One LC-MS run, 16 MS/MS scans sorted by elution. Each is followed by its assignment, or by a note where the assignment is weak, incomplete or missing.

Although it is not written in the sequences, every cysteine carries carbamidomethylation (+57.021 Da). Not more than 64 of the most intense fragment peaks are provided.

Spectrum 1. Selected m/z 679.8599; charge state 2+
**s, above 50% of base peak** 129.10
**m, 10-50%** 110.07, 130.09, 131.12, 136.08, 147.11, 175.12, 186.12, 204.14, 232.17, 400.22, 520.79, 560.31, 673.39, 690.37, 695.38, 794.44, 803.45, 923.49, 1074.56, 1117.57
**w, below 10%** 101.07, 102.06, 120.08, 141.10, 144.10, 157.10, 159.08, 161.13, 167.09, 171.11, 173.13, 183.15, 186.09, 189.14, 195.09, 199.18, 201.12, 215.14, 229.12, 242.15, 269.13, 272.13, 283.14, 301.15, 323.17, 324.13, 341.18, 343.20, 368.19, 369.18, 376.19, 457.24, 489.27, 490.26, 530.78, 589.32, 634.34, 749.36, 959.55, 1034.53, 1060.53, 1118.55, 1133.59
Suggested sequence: LQGHEVTIYE[Methyl]R (0.70); else LQGHEVTIYER[Methyl] (0.20)
Measured neutral mass: 1357.705 Da
Fragment matches for the leading candidate: imm Q at 101.07; imm E at 102.06; imm H at 110.07; imm Y at 136.08; y1 at 175.12; b2 at 242.15; b5^2+ at 283.14; y2-NH3 at 301.15; int. GHE at 324.13; y8^2+ at 530.78; y5 at 695.38; y6 at 794.44; y7 at 923.49; y8 at 1060.53; y9 at 1117.57

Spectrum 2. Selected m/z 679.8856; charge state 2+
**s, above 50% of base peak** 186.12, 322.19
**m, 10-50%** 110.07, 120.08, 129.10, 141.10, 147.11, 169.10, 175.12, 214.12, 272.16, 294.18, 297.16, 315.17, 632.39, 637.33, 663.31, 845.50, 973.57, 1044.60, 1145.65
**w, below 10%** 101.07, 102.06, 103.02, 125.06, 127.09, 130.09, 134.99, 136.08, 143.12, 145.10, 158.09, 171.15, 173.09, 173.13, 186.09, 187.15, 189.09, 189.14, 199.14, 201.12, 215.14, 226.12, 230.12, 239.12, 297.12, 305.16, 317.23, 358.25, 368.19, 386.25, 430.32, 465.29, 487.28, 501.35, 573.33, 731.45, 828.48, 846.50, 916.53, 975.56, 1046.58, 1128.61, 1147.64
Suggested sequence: NVTAGANVMALK[Methyl]R (0.85)
PTMs: methylation on K12
Explained intensity: 53%
Bonds covered: 11 of 12
Measured neutral mass: 1357.757 Da
Fragment matches: int. TA-CO at 145.10; y1-NH3 at 158.09; int. TA at 173.09; int. VT-CO at 173.13; y1 at 175.12; int. AN at 186.09; a2 at 186.12; int. VT at 201.12; b2 at 214.12; int. TAG at 230.12; int. VTA at 272.16; b3-H2O at 297.16; b3 at 315.17; y2 at 317.23; b4-H2O at 368.19; y3 at 430.32; y9^2+ at 487.28; y4 at 501.35; y11^2+ at 573.33; y5 at 632.39; y6 at 731.45; y7-NH3 at 828.48; y7 at 845.50; y8 at 916.53; y9 at 973.57; y10 at 1044.60; y11-NH3 at 1128.61; y11 at 1145.65

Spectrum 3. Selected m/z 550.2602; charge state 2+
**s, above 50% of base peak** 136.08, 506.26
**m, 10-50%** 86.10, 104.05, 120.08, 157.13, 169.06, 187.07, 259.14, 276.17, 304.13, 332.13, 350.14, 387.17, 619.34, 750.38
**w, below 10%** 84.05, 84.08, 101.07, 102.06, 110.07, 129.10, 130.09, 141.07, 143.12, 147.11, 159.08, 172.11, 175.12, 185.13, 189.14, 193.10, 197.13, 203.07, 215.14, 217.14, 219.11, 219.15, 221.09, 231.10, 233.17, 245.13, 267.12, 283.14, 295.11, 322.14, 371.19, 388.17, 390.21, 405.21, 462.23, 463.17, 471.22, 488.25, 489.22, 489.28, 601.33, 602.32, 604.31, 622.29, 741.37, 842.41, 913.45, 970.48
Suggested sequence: EGYMITESR[Methyl] (0.90)
PTMs: methylation on R9
Explained intensity: 76%
Bonds covered: 8 of 8
Measured neutral mass: 1098.506 Da
Fragment matches: imm E-H2O at 84.05; imm L/I at 86.10; a1 at 102.06; imm M at 104.05; imm Y at 136.08; a2 at 159.08; b2-H2O at 169.06; y1-NH3 at 172.11; b2 at 187.07; y1 at 189.14; int. GY-CO at 193.10; int. IT-H2O at 197.13; int. IT at 215.14; int. MI-CO at 217.14; int. GY at 221.09; int. TE at 231.10; int. MI at 245.13; y2-NH3 at 259.14; int. YM-CO at 267.12; y2 at 276.17; int. YM at 295.11; a3 at 322.14; b3-H2O at 332.13; b3 at 350.14; y3 at 405.21; b4-H2O at 463.17; y4-H2O at 488.25; y4 at 506.26; y5-H2O at 601.33; y5-NH3 at 602.32; y5 at 619.34; y6 at 750.38; y7 at 913.45; y8 at 970.48

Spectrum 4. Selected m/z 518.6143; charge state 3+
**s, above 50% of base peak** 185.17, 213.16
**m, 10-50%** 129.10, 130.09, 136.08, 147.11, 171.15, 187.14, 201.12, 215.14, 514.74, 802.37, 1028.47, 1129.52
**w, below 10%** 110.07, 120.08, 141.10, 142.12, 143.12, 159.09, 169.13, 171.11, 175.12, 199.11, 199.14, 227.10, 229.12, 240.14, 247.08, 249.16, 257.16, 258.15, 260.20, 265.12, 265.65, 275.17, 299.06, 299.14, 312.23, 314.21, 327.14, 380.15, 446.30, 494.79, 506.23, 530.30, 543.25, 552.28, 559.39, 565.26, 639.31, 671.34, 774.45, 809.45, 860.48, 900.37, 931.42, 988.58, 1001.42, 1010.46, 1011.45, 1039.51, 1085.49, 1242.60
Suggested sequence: IVVITPEYSPSAQK + a sodium ion in place of a proton (+21.982 Da) (site open) (0.45); else LVVITPEYSPSAQK, carrying a sodium ion in place of a proton (+21.982 Da) at an undetermined site (0.45)
Measured neutral mass: 1552.821 Da
Fragment matches for the leading candidate: y1-H2O at 129.10; y1-NH3 at 130.09; imm Y at 136.08; y1 at 147.11; int. TP-CO at 171.11; int. VV-CO at 171.15; a2 at 185.17; int. IT-CO at 187.14; int. TP at 199.11; int. VV at 199.14; b2 at 213.16; int. IT at 215.14; y2-H2O at 257.16; y2-NH3 at 258.15; y5^2+ at 265.65; y2 at 275.17; b3 at 312.23; int. VIT at 314.21; y9-NH3^2+ at 506.23; y9^2+ at 514.74; y5 at 530.30; y10^2+ at 565.26; y12^2+ at 671.34; b7 at 774.45; y8 at 931.42; y9-H2O at 1010.46; y9-NH3 at 1011.45; y9 at 1028.47; y10 at 1129.52; y11 at 1242.60

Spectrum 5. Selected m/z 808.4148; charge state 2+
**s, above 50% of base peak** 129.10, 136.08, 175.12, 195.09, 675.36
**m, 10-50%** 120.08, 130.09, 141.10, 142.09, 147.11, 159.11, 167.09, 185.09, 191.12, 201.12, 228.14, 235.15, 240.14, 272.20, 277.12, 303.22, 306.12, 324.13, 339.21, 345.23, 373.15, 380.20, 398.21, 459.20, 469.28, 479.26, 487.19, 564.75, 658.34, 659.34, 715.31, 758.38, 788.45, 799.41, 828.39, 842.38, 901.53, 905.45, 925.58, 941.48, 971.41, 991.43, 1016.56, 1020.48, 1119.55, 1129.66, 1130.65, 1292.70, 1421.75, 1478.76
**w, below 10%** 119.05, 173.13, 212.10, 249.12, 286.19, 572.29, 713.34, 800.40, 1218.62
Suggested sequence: HGEYLDLLPGW[Dioxidation]KR (0.85)
PTMs: dioxidation on W11
Explained intensity: 53%
Bonds covered: 10 of 12
Measured neutral mass: 1614.815 Da
Fragment matches: imm Y at 136.08; a2 at 167.09; y1 at 175.12; b2 at 195.09; y2-NH3 at 286.19; y2 at 303.22; b3-H2O at 306.12; b3 at 324.13; int. PGW[Dioxidation] at 373.15; a4 at 459.20; b4 at 487.19; y5-NH3 at 658.34; y5 at 675.36; b6 at 715.31; y6 at 788.45; prec-H2O^2+ at 799.41; a7 at 800.40; b7 at 828.39; y7 at 901.53; b8 at 941.48; y8 at 1016.56; y10 at 1292.70; y11 at 1421.75; y12 at 1478.76

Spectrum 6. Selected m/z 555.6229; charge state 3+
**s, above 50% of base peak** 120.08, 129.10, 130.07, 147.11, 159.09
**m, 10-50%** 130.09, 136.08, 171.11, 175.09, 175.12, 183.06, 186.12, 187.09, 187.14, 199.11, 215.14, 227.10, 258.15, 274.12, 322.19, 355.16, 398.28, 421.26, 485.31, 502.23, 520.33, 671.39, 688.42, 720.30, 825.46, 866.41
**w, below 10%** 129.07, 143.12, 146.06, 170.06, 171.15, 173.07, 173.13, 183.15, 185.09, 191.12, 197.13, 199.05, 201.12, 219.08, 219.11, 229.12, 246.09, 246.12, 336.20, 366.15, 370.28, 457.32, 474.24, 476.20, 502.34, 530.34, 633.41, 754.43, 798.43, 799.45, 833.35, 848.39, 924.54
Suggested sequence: LAHVVLPTSCYFEK picked at isotope +1 (0.70)
Measured neutral mass: 1663.847 Da (M+1 peak)
Fragment matches: imm F at 120.08; y1-H2O at 129.10; y2-NH3^2+ at 130.07; y1-NH3 at 130.09; imm Y at 136.08; y1 at 147.11; y2-H2O at 258.15; b3 at 322.19; int. HVV at 336.20; b4 at 421.26; b5 at 520.33; b6 at 633.41; y6 at 833.35

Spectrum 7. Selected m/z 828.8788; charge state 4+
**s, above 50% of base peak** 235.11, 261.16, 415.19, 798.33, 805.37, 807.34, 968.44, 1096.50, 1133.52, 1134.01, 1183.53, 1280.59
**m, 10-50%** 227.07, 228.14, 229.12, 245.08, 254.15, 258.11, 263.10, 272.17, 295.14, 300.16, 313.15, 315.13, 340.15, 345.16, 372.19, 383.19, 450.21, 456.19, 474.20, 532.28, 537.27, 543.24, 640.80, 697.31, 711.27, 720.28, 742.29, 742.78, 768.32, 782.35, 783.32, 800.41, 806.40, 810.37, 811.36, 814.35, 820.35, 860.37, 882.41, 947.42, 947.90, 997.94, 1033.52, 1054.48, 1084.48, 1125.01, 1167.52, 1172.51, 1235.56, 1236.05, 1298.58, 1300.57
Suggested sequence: AVEDLNAEGFGTLTSQDHQDVDGCSKFENK picked at isotope +1 (0.80); else AVEDLN[Deamidated]AEGFGTLTSQDHQDVDGCSKFENK (0.10)
Measured neutral mass: 3311.486 Da (M+1 peak)
Fragment matches for the leading candidate: int. AEG at 258.11; y2 at 261.16; b3 at 300.16; int. NAE at 315.13; y3-H2O at 372.19; b4 at 415.19; y4 at 537.27; y11-H2O^2+ at 640.80; y13^2+ at 782.35; y16^2+ at 947.42; y17^2+ at 997.94; y18^2+ at 1054.48; y9 at 1084.48; y19-NH3^2+ at 1096.50; y20-NH3^2+ at 1125.01; y20^2+ at 1133.52; y10 at 1183.53; y22^2+ at 1235.56; y11-H2O at 1280.59; y11 at 1298.58

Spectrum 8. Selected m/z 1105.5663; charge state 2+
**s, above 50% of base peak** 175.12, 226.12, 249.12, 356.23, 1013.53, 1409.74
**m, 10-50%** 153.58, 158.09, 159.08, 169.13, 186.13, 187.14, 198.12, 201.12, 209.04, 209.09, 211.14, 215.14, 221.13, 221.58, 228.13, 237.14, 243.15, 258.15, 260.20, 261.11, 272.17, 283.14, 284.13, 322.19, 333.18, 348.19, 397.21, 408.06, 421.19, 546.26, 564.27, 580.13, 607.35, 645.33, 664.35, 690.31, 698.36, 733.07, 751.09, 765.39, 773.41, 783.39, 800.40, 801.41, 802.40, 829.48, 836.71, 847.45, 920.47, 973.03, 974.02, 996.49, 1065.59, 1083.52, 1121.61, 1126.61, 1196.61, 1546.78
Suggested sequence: TFVSEVHPADIPLINENGEK picked at isotope +1 (0.90)
PTMs: none
Explained intensity: 41%
Bonds covered: 9 of 19
Measured neutral mass: 2209.118 Da (M+1 peak)
Fragment matches: a2 at 221.13; b2 at 249.12; y2-H2O at 258.15; int. PAD at 284.13; y3 at 333.18; b3 at 348.19; int. PADI at 397.21; int. HPAD at 421.19; b5-H2O at 546.26; b5 at 564.27; int. PADIPL at 607.35; b6-H2O at 645.33; y6 at 690.31; y14-NH3^2+ at 765.39; b7 at 800.40; y9-NH3 at 996.49; y9 at 1013.53; b10 at 1083.52; y10 at 1126.61; b11 at 1196.61; y13 at 1409.74; y14 at 1546.78

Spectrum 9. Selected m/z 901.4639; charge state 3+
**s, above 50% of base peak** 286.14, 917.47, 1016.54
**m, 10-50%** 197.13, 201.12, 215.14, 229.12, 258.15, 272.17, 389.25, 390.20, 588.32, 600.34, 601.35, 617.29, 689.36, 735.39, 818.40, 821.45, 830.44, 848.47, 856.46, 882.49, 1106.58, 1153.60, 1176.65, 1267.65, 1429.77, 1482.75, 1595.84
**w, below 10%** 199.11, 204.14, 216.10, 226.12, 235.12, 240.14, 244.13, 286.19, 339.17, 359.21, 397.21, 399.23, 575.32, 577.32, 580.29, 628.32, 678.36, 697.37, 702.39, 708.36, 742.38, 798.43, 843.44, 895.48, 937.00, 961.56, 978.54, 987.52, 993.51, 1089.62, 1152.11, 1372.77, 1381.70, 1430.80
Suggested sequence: DGLLSDKTYILTNNHVVENADTIR picked at isotope +1 (0.90)
PTMs: none
Explained intensity: 65%
Bonds covered: 15 of 23
Measured neutral mass: 2701.370 Da (M+1 peak)
Fragment matches: int. LT-H2O at 197.13; int. LS at 201.12; int. LT at 215.14; int. TN at 216.10; int. VE at 229.12; y4-NH3^2+ at 244.13; a3 at 258.15; b3 at 286.14; y3 at 389.25; b4 at 399.23; y5 at 575.32; y10^2+ at 577.32; b11-H2O^2+ at 601.35; y6 at 689.36; y14^2+ at 798.43; y7 at 818.40; b8 at 830.44; b15^2+ at 843.44; prec-NH3^3+ at 895.48; y8 at 917.47; b9 at 993.51; y9 at 1016.54; b10 at 1106.58; y20^2+ at 1152.11; y10 at 1153.60; y11 at 1267.65; y12 at 1381.70; y13 at 1482.75; y14 at 1595.84

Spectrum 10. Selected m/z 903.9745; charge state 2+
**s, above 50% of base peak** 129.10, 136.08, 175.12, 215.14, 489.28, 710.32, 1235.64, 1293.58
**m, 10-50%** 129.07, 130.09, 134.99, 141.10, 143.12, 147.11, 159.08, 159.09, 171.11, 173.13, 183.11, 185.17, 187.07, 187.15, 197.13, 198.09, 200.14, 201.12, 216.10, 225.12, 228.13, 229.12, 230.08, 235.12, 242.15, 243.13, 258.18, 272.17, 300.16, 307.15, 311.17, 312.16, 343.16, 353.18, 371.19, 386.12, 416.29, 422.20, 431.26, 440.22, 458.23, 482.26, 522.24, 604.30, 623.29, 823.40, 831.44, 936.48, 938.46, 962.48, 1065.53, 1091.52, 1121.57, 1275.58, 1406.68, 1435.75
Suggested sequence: ELQSLGIEIISTGGTCK picked at isotope +1 (0.99)
PTMs: only the fixed ones
Explained intensity: 44%
Bonds covered: 12 of 16
Measured neutral mass: 1805.934 Da (M+1 peak)
Fragment matches: y1-H2O at 129.10; y1-NH3 at 130.09; y1 at 147.11; int. TGG-H2O at 198.09; a2 at 215.14; int. TGG at 216.10; b2-H2O at 225.12; b2 at 243.13; int. GIE at 300.16; y2 at 307.15; b3-H2O at 353.18; b3 at 371.19; b4-H2O at 440.22; b4 at 458.23; y5 at 522.24; y6 at 623.29; y7 at 710.32; y8 at 823.40; y9 at 936.48; y10 at 1065.53; y12 at 1235.64; y14 at 1435.75

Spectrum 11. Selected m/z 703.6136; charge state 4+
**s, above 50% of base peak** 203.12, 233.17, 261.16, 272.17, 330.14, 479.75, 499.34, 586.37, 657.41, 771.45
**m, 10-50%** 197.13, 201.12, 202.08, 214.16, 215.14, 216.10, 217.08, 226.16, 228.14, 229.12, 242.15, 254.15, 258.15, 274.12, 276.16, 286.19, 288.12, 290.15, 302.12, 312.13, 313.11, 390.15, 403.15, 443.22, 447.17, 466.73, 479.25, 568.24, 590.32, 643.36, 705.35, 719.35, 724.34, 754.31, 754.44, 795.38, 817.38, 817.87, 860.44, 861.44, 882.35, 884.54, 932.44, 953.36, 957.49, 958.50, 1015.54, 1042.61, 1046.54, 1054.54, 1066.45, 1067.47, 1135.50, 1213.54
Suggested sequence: NSQLFIADWNHEEALSALNASPVRK picked at isotope +1 (0.90)
PTMs: none
Explained intensity: 29%
Bonds covered: 10 of 24
Measured neutral mass: 2810.425 Da (M+1 peak)
Fragment matches: b2 at 202.08; y2-NH3 at 286.19; b3-H2O at 312.13; b3-NH3 at 313.11; b3 at 330.14; b4 at 443.22; y4 at 499.34; y5 at 586.37; y6 at 657.41; y7 at 771.45; y8 at 884.54; y10 at 1042.61; y19^2+ at 1054.54

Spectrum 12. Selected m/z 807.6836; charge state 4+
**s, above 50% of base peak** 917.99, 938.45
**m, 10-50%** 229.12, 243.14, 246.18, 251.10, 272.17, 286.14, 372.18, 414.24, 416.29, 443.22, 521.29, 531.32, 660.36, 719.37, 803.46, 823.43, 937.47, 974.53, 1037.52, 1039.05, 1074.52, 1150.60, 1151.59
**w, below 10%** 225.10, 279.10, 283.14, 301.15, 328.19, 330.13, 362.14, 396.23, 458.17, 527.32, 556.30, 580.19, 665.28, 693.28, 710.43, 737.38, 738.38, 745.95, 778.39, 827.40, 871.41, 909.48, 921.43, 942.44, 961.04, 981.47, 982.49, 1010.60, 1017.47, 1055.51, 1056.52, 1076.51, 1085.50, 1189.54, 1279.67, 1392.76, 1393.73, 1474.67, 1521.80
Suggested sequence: IEEALKGIRPALQADGGDIELVDYEDGIVK picked at isotope +1 (0.99)
PTMs: none
Explained intensity: 65%
Bonds covered: 18 of 29
Measured neutral mass: 3226.705 Da (M+1 peak)
Fragment matches: int. DI at 229.12; b2 at 243.14; y2 at 246.18; int. DY-CO at 251.10; int. DY at 279.10; int. GDI at 286.14; int. LVD at 328.19; int. EEA at 330.13; b3 at 372.18; y4 at 416.29; b4 at 443.22; y5 at 531.32; b5 at 556.30; y6 at 660.36; b13^2+ at 710.43; b14^2+ at 745.95; b15^2+ at 803.46; y7 at 823.43; b18-NH3^2+ at 909.48; b18^2+ at 917.99; y8-NH3 at 921.43; y8 at 938.45; b19^2+ at 974.53; b9 at 1010.60; y9 at 1037.52; b20^2+ at 1039.05; y10 at 1150.60; y26^2+ at 1392.76

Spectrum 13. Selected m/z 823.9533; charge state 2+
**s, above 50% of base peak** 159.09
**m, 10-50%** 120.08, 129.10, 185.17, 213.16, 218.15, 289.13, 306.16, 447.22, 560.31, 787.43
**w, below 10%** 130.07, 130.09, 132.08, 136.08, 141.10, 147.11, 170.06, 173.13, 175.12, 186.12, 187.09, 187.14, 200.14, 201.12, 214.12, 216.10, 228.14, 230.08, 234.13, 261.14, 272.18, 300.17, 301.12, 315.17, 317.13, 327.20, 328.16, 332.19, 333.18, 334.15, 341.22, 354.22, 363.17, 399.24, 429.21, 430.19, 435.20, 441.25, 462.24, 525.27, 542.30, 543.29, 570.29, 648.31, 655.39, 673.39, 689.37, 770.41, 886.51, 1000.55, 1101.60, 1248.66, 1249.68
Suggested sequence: VLWFTNVNLINN[Deamidated]AK (0.70); else VLWFTNVNLIN[Deamidated]NAK (0.30)
Measured neutral mass: 1645.892 Da
Fragment matches for the leading candidate: imm F at 120.08; y1-H2O at 129.10; y1-NH3 at 130.09; y1 at 147.11; imm W at 159.09; a2 at 185.17; int. NV-CO at 186.12; y2-H2O at 200.14; y2-NH3 at 201.12; b2 at 213.16; int. NV at 214.12; int. TN at 216.10; y2 at 218.15; int. NL at 228.14; int. NN[Deamidated] at 230.08; int. LW-CO at 272.18; int. LW at 300.17; int. NN[Deamidated]A at 301.12; int. WF-CO at 306.16; y3-H2O at 315.17; int. VNL at 327.20; int. NVN at 328.16; y3 at 333.18; int. WF at 334.15; int. NLI at 341.22; int. FTN at 363.17; b3 at 399.24; y4-H2O at 429.21; y4-NH3 at 430.19; int. WFT at 435.20; int. NVNL at 441.25; y4 at 447.22; int. FTNV at 462.24; y10-H2O^2+ at 542.30; y5 at 560.31; y6 at 673.39; y7-NH3 at 770.41; y7 at 787.43; y8 at 886.51; y9 at 1000.55; y10 at 1101.60; y11 at 1248.66

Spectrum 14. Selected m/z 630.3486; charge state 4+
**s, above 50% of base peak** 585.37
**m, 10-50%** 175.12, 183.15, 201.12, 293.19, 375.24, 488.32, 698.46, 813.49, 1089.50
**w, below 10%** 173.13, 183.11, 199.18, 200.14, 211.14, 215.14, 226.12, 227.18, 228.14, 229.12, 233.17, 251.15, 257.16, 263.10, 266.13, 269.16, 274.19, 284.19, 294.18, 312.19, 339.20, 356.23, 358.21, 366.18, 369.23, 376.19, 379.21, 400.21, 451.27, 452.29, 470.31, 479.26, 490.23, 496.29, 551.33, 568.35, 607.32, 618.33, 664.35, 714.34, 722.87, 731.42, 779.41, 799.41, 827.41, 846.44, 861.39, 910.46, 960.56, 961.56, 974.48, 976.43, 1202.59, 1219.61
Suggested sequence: IDIHQGYFDLKNLFDLPLTVR picked at isotope +1 (0.99)
PTMs: none
Explained intensity: 84%
Bonds covered: 17 of 20
Measured neutral mass: 2517.365 Da (M+1 peak)
Fragment matches: y1 at 175.12; int. LP-CO at 183.15; int. NL-CO at 200.14; a2 at 201.12; int. LP at 211.14; int. LT at 215.14; int. NL at 228.14; b2 at 229.12; int. IH at 251.15; y2-NH3 at 257.16; int. FD at 263.10; int. HQ at 266.13; y2 at 274.19; y5-H2O^2+ at 284.19; y5^2+ at 293.19; int. PLT-H2O at 294.18; int. PLT at 312.19; int. LKN at 356.23; y3-NH3 at 358.21; int. DIH at 366.18; y3 at 375.24; int. FDL at 376.19; int. IHQ at 379.21; a4 at 451.27; y4-H2O at 470.31; b4 at 479.26; y4 at 488.32; int. NLFD at 490.23; y5-NH3 at 568.35; y5 at 585.37; b5 at 607.32; b6 at 664.35; y6 at 698.46; b12^2+ at 722.87; b13^2+ at 779.41; a7 at 799.41; y7 at 813.49; b7 at 827.41; b15^2+ at 910.46; y8 at 960.56; y8 isotope at 961.56; b8 at 974.48; b9 at 1089.50; b10 at 1202.59

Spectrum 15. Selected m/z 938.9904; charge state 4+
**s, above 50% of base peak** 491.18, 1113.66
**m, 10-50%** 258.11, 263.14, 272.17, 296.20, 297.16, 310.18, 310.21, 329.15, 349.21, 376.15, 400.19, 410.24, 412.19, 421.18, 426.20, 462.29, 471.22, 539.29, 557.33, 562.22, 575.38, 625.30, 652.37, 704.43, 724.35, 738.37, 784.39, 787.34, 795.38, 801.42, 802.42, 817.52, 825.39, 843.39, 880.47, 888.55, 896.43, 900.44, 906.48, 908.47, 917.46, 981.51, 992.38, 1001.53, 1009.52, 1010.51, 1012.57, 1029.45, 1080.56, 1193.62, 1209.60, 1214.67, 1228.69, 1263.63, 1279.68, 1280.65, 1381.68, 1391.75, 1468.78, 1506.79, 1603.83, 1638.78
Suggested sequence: NVDAATAEAITGPGHFVEAIIAPDYDPQAIEILTTK picked at isotope +1 (0.90)
PTMs: none
Explained intensity: 57%
Bonds covered: 15 of 35
Measured neutral mass: 3751.932 Da (M+1 peak)
Fragment matches: int. DAA at 258.11; int. PQA at 297.16; b3 at 329.15; y3 at 349.21; int. PDY at 376.15; b4 at 400.19; int. PQAI at 410.24; int. DPQA at 412.19; y4 at 462.29; b5 at 471.22; int. PDYD at 491.18; int. PQAIE at 539.29; y10^2+ at 557.33; y5 at 575.38; b7-H2O at 625.30; int. PQAIEI at 652.37; y6 at 704.43; y14^2+ at 802.42; y7 at 817.52; b9-H2O at 825.39; b9 at 843.39; y8 at 888.55; b19-H2O^2+ at 917.46; y10 at 1113.66; y11 at 1228.69; y12 at 1391.75; y13 at 1506.79; y14 at 1603.83

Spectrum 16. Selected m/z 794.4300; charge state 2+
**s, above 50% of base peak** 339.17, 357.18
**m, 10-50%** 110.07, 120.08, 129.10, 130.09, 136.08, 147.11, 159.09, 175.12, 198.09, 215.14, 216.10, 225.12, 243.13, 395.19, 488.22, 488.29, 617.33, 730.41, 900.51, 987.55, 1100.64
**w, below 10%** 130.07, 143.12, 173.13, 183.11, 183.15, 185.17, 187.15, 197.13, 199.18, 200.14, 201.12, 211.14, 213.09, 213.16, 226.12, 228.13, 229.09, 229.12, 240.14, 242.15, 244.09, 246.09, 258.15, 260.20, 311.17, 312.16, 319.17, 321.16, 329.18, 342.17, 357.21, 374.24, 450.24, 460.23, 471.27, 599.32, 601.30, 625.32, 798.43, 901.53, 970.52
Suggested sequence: [Formyl]-LTNMLSGILENNLK (0.90)
PTMs: formylation on the N-terminus
Explained intensity: 69%
Bonds covered: 11 of 13
Measured neutral mass: 1586.845 Da
Fragment matches: y1-H2O at 129.10; y1-NH3 at 130.09; y1 at 147.11; int. LS-CO at 173.13; int. LS-H2O at 183.11; int. TN-H2O at 198.09; int. NL-CO at 200.14; int. LS at 201.12; a2 at 215.14; int. TN at 216.10; b2-H2O at 225.12; int. NL at 228.13; int. NN at 229.09; int. LSG-H2O at 240.14; b2 at 243.13; int. EN at 244.09; int. NM at 246.09; int. LSG at 258.15; y2 at 260.20; a3 at 329.18; b3-H2O at 339.17; b3 at 357.18; y3-NH3 at 357.21; y3 at 374.24; a4 at 460.23; b4 at 488.22; y4 at 488.29; y5-H2O at 599.32; b5 at 601.30; y5 at 617.33; y6 at 730.41; y8 at 900.51; y9-NH3 at 970.52; y9 at 987.55; y10 at 1100.64

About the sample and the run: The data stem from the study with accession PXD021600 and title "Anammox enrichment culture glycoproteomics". Species listed for the study: Candidatus Kuenenia stuttgartensis and Candidatus Brocadia sapporoensis. The study characterises the surface-layer protein glycosylation of anammox bacteria, mainly Ca. Kuenenia stuttgartiensis, using a new untargeted glycoproteomics approach that bins glycan masses from high-resolution shotgun proteomics data. Enrichment culture biomass and a gel-isolated putative surface-layer protein of Ca. Brocadia sapporoensis were analysed. Bead-beating lysis, TCA precipitation, reduction/alkylation, trypsin digestion, HLB desalting, optional ZIC glycopeptide enrichment or in-gel digestion; nanoLC C18 on Q Exactive Plus, DDA top10 (MS2 17K or 140K resolution). Recorded for this sample: material: enrichment culture biomass. Protein digestion was performed with trypsin. Fragmentation was carried out by HCD.